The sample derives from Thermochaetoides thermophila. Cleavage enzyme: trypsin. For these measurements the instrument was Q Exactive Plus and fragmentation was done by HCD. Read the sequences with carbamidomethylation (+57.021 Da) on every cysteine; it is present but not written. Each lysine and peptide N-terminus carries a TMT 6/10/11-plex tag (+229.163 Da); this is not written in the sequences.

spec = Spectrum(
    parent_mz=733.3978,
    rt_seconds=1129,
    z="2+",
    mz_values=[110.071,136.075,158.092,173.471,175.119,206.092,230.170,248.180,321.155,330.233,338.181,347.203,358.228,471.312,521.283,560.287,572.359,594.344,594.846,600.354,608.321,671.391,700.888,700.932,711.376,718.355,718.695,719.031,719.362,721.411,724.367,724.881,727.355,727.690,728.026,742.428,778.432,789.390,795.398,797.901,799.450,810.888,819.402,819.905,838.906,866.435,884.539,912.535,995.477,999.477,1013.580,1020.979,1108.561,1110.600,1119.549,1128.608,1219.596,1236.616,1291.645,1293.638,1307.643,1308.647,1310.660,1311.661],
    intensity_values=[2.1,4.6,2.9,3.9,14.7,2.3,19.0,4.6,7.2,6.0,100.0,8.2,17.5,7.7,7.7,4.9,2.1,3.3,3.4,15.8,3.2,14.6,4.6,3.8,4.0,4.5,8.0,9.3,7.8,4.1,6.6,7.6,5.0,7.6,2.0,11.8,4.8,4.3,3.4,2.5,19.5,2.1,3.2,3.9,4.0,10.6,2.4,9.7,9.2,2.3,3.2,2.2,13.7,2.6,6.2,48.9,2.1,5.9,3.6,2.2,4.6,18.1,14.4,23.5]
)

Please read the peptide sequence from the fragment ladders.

The precursor has m/z 733.3978 and charge 2+, which gives a neutral mass of 1464.781 Da.

y series, reading in from the C-terminus, initial value water plus a proton (19.018):
y1 175.119: +156.101 = R
y2 338.181: +163.062 = Y
y ion 724.367: +386.186 = a stretch of undetermined residues
y ion 795.398: +71.031 = A
y ion 866.435: +71.037 = A
y ion 995.477: +129.042 = E
y ion 1108.561: +113.084 = L/I
Gap from the last y ion to MH+: 357.23 = Q with the terminal +229.16

b ladder, starting at 1.007 for a proton, read from the N-terminus:
b1 358.228: +357.221 = Q with the terminal +229.16
b2 471.312: +113.084 = L/I
b3 600.354: +129.042 = E
b4 671.391: +71.037 = A
b5 742.428: +71.037 = A
b6 799.450: +57.022 = G
b7 912.535: +113.085 = L/I
b8 1013.580: +101.045 = T
b9 1128.608: +115.028 = D
Step from the final b ion to the whole peptide (MH+ - H2O): 319.17 = a gap consistent with R + Y

The peptide assignment is QLEAAGITDYR, for which the calculated mass is 1464.778 Da. The ladders do not distinguish L from I.

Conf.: 99%
Fragment ions: immonium Y at 136.075; y1-NH3 at 158.092; y1 at 175.119; cleaved tag at 230.170; y2-NH3 at 321.155; a1 at 330.233; y2 at 338.181; b1 at 358.228; b2 at 471.312; a3 at 572.359; b3 at 600.354; b4 at 671.391; y6 at 724.367; precursor-NH3^2 at 724.881; b5 at 742.428; y7 at 795.398; b6 at 799.450; y8 at 866.435; a7 at 884.539; b7 at 912.535; y9 at 995.477; b8 at 1013.580; y10 at 1108.561; b9-H2O at 1110.600; b9 at 1128.608